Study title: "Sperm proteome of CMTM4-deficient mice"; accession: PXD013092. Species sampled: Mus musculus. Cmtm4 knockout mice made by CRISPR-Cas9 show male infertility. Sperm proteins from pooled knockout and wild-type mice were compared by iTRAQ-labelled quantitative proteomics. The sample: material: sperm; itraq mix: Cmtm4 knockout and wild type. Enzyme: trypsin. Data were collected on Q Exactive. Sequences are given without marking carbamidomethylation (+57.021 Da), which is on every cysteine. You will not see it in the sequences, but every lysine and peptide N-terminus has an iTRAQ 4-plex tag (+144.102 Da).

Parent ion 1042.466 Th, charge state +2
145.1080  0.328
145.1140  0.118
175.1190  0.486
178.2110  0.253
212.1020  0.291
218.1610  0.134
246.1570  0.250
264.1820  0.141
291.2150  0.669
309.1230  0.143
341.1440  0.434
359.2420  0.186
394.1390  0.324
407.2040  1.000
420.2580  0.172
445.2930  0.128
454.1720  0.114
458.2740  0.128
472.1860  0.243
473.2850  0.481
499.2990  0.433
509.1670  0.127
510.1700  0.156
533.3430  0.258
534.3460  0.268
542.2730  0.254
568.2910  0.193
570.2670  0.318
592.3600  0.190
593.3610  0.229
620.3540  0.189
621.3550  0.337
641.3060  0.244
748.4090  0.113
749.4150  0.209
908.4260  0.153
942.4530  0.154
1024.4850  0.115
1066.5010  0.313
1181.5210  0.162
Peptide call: FDYAFDDSAPNEMVYR
Match probability: 0.99
Explained intensity: 41%
Bonds covered: 8 of 15
Protein's organism: Mus musculus
Residues whose order the peaks leave open: F1-D2, F5-D6, S8-A9, P10-E12, M13-Y15
Peak identities:
mz,ion
145.1080,tag ion
175.1190,y1+
264.1820,a1+
341.1440,internal PNE
407.2040,b2+
472.1860,internal PNEM
542.2730,a3+
568.2910,y4+
570.2670,b3+
641.3060,b4+
908.4260,y7+
1066.5010,y9+
1181.5210,y10+